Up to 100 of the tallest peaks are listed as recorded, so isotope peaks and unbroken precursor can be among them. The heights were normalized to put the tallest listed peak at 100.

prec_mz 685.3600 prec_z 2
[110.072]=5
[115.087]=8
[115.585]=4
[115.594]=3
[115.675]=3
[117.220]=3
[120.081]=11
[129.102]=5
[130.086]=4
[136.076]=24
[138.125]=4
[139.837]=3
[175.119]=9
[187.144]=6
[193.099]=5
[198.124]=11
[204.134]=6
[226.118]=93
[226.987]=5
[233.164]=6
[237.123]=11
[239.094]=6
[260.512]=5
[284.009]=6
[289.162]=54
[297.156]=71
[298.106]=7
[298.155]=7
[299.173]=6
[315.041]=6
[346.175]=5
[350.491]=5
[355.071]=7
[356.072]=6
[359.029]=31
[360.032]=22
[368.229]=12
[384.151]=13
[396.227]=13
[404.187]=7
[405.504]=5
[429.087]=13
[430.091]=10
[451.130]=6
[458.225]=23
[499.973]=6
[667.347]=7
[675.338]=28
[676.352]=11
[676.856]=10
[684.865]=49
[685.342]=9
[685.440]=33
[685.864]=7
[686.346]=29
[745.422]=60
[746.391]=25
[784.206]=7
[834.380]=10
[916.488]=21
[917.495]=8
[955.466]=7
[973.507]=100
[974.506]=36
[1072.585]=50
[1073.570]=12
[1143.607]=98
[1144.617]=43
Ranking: {"PQAVGGLASALDNR isolated at M+1": "90%"}
Molecular formula: C57H97N19O20 | Theoretical neutral mass: 1367.7157 Da | Matched intensity: 61% | Organism: Homo sapiens | Order not fixed by the main ion series: P1-Q2, G6-L7, S9-L11
Peak assignments: 175.119: y1+, 289.162: y2+, 404.187: y3+, 675.338: y6+, 746.391: y7+, 916.488: y9+, 973.507: y10+, 1072.585: y11+, 1143.607: y12+, 226.118: b2+, 297.156: b3+, 396.227: b4+, 198.124: a2+, 368.229: a4+, 676.352: precursor-NH3++, 684.865: precursor++, 299.173: internal-QAV, 676.856: precursor-NH3++ iso1, 917.495: y9+ iso1, 974.506: y10+ iso1, 1144.617: y12+ iso1

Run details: The sample derives from Homo sapiens. Peptide fragmentation: HCD.